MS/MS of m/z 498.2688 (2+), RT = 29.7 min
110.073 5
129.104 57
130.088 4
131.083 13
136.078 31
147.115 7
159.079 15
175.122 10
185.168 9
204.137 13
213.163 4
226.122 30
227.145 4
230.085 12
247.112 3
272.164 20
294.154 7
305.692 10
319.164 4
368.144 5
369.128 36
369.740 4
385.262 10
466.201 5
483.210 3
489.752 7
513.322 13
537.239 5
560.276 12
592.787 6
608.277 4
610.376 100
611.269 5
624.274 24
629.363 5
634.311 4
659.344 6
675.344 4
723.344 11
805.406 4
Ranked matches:
1) C(+57.02)N(-17.03)KPGAPLR (confidence 90%)
Elemental formula: C42H70N14O12S
Intensity explained: 44%
Bonds covered: 5 of 8
Order taken from the database: C1-N2, G5-A6, P7-L8
Labelled peaks:
175.122	y1
226.122	internal PGA
305.692	y6^2
368.144	b3-18
369.128	b3-17
369.740	y7^2
385.262	y3
483.210	b4
489.752	precursor-17^2
513.322	y5
610.376	y6
611.269	b6

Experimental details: Experimental condition: material: bacterial cells; medium: meat simulation medium; time: exponential growth phase. The protein sample was treated with trypsin for digestion. Run on Q Exactive HF-X, fragmented with HCD.